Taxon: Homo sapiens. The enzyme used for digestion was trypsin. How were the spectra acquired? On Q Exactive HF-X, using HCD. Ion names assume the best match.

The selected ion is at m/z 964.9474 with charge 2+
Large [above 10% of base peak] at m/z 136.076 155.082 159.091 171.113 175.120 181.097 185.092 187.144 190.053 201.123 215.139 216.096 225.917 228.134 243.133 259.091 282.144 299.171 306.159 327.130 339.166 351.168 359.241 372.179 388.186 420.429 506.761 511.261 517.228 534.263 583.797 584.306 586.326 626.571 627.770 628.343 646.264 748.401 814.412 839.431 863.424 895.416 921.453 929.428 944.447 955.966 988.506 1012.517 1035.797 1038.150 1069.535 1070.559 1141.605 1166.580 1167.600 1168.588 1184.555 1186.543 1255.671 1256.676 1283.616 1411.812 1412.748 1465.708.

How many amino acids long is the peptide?
It has 16 residues.

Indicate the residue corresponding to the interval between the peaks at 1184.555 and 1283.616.
Gap of 99.061 observed, consistent with residue mass 99.068 for valine (V).

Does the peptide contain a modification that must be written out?
Yes, list cyclisation to pyroglutamate on the N-terminus.

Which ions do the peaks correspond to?
y1 +R	175.12
y2 +M	306.16
y4 +LD	534.26
y6 +TI	748.40
y7 +D	863.42
y10 +GYT	1184.56
y11 +V	1283.62
b3 +[Gln->pyro-Glu]-QYL	388.19
b4 +E	517.23
b5 +E	646.26
Y immonium	136.08

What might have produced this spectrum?
[Gln->pyro-Glu]-QYLEEVGYTDTILDMR
Certainty: high
Probably co-isolated: TLYEEAEEANDLSQQVANLAISPTTPGPTWPGDALR (4+, m/z 964.48): b2 215.14, y3 359.24, y6 628.34, y7 814.41, y9 1012.52, y10 1069.54